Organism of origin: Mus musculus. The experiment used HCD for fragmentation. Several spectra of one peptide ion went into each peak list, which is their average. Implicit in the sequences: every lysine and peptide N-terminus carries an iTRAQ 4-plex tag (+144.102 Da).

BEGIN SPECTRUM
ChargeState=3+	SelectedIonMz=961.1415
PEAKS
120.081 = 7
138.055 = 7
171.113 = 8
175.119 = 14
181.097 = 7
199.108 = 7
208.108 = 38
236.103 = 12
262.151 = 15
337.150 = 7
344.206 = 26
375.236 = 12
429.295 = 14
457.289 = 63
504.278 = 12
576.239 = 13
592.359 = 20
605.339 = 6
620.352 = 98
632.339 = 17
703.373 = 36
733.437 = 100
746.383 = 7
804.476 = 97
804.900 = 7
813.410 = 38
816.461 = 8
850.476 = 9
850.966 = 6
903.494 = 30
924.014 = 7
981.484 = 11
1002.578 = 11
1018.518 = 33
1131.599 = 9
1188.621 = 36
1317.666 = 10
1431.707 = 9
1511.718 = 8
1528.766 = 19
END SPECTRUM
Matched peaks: y1 at 175.12, y2 at 262.15, y3 at 375.24, y4 at 504.28, y5 at 632.34, y6 at 703.37, y7 at 816.46, y8 at 903.49, y9 at 1018.52, y10 at 1131.60, y11 at 1188.62, y12 at 1317.67, y13 at 1431.71, y14 at 1528.77, y15^2 at 813.41, b2 at 344.21, b3 at 457.29, b4 at 620.35, b5 at 733.44, b6 at 804.48, b8 at 1002.58, y15-NH3^2 at 804.90, a3 at 429.30, a4 at 592.36, int. GL at 171.11, int. PT-H2O at 181.10, int. PT at 199.11
Interpretation: AQLYLAPTSS[Phospho]PPNEGLDSLAQELSR
Est. probability: 80%
Also possible: AQLYLAPTS[Phospho]SPPNEGLDSLAQELSR (15%)